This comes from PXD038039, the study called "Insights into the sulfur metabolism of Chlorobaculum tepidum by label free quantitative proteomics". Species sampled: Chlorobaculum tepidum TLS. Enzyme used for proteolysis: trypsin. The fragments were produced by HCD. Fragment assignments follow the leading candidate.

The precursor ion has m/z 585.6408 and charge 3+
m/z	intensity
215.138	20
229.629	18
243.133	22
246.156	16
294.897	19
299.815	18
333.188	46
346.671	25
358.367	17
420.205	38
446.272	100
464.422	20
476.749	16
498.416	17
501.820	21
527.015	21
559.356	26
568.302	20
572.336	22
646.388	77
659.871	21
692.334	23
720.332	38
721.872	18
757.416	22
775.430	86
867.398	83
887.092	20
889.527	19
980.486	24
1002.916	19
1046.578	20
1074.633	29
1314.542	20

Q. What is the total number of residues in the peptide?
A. A total of 15 residues.

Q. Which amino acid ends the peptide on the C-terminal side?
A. Arginine, i.e. R.

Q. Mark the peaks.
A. {"246.156": "y2 +AR", "333.188": "y3 +S", "446.272": "y4 +L", "559.356": "y5 +L", "646.388": "y6 +S", "775.430": "y7 +E", "720.332": "b6", "867.398": "b7 +F", "980.486": "b8 +L", "757.416": "y7-H2O", "692.334": "a6", "215.138": "int. LE-CO", "243.133": "int. LE"}

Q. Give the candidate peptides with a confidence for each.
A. GDDRYLFLESLLSAR
Probability: 99%
Could also be: none close

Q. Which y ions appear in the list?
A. y2, y3, y4, y5, y6 and y7.